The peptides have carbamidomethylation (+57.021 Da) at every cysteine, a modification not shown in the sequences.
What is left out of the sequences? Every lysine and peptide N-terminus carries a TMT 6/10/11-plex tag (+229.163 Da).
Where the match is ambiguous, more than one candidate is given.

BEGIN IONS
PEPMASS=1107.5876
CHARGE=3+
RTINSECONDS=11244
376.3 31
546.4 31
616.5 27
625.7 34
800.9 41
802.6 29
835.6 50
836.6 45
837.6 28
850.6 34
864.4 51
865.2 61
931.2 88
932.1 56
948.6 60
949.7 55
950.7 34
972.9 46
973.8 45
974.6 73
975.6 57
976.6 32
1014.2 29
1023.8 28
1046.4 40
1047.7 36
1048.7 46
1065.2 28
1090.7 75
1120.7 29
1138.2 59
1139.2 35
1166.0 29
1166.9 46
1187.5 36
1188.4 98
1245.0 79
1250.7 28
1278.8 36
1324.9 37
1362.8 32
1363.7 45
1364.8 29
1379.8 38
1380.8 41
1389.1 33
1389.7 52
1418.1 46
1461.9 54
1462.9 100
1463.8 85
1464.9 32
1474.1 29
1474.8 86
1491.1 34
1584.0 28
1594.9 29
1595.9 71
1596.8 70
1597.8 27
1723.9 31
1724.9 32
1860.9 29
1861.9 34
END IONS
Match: LSSVSVGDQFLVHQSETTEVLCEGIK (0.90)
Calculated mass: 3319.7376 Da
Mass error: +1.0 ppm
Explained intensity: 22%
Bonds covered: 11 of 25
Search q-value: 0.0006
Precursor neutral mass: 3319.741 Da
Residues whose order the peaks leave open: L1-V4, S5-V6, G7-D8, Q9-L11, H13-Q14, S15-E19, C22-E23, G24-I25
Labelled peaks: 376.3 [y1]; 546.4 [y3]; 616.5 [b4]; 802.6 [b6]; 835.6 [y5]; 864.4 [b14^2]; 948.6 [y6]; 974.6 [b8]; 975.6 [b8+i]; 1047.7 [y7]; 1166.0 [y18-NH3^2]; 1187.5 [b20^2]; 1362.8 [b11]; 1461.9 [b12]; 1594.9 [y12]

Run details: Sample organism: Homo sapiens. Enzyme used for proteolysis: trypsin. Spectra were recorded on Orbitrap Fusion Lumos using CID fragmentation. Fragment m/z values are accurate only to about 0.5.